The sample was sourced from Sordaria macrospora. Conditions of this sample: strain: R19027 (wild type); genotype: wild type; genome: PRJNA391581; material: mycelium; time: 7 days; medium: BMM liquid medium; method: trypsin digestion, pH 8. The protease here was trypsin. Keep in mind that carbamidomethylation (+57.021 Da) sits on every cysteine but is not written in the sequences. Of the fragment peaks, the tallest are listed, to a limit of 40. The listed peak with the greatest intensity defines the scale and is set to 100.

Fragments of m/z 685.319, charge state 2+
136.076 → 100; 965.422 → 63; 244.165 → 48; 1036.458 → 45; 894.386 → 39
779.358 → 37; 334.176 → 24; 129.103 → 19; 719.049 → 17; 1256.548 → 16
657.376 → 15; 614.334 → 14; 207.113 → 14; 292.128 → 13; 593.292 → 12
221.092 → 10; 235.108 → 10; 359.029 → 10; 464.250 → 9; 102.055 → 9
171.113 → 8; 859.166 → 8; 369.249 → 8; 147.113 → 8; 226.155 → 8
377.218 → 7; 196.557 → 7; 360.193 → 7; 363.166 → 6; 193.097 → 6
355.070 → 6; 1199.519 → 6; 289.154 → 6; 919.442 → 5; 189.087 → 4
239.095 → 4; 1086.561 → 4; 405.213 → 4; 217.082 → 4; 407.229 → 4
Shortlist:
1. LGYAADGEEGYPK - 0.99
Chemical formula: C61H88N14O22 | Intensity explained: 82% | Bond coverage: 11 of 12 | Measured neutral mass: 1368.623 Da | Peptide ends: one end was not made by the enzyme
Annotated peaks: 102.055 imm E; 129.103 y1-H2O; 136.076 imm Y; 147.113 y1; 171.113 b2; 193.097 int. GY-CO; 207.113 int. YA-CO; 221.092 int. GY; 226.155 y2-H2O; 235.108 int. YA; 244.165 y2; 292.128 int. GYA; 334.176 b3; 363.166 int. GYAA; 377.218 a4; 405.213 b4; 407.229 y3; 464.250 y4; 593.292 y5; 779.358 y7; 894.386 y8; 965.422 y9; 1036.458 y10; 1199.519 y11; 1256.548 y12